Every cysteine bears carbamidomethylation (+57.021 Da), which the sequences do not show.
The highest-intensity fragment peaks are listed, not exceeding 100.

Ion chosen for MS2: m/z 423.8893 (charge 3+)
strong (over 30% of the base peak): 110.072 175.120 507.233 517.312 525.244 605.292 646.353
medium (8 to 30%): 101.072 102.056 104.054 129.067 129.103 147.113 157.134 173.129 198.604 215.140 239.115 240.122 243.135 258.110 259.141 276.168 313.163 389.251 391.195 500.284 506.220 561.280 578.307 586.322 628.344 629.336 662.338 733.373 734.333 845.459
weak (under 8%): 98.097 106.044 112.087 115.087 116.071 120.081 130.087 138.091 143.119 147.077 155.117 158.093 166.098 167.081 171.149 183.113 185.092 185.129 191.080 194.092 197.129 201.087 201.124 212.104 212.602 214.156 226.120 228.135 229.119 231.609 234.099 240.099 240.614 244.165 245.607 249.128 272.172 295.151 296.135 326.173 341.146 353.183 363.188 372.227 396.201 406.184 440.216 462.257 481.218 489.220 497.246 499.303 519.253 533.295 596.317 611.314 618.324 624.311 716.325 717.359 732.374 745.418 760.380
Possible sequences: {"HTGQTVEQITR": "99%"}
PTMs: none; Precursor error: -1.0 ppm; Explained intensity: 56%; Backbone bonds with an ion: 9 of 10; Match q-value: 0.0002; Organism: Streptomyces rimosus; Observed mass: 1268.646 Da; Residues the ladder does not order: H1-T2
Fragment ions:
646.353  y5
507.233  b5-H2O
525.244  b5
517.312  y4
175.120  y1
110.072  imm H
215.140  internal IT
239.115  b2
276.168  y2
389.251  y3
628.344  y5-H2O
102.056  imm E
101.072  imm Q
173.129  internal TV-CO
259.141  y2-NH3
258.110  internal EQ
500.284  y4-NH3
240.099  internal EQ-H2O
158.093  y1-NH3
296.135  b3
624.311  b6
406.184  b4-H2O
197.129  internal IT-H2O
201.124  internal TV
497.246  a5
112.087  imm R-NH3
745.418  y6
183.113  internal TV-H2O
212.602  b4²⁺
499.303  y4-H2O
372.227  y3-NH3
229.119  internal VE
596.317  a6

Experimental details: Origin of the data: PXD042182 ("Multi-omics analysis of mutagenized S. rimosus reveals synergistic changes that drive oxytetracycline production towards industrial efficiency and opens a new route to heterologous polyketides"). Sampled organism(s): Streptomyces rimosus subsp. rimosus. The sample: material: cells. Proteolytic enzyme: trypsin. Instrument used: Q Exactive HF. Processing: isotope clusters collapsed and converted to charge 1; other peaks left as measured.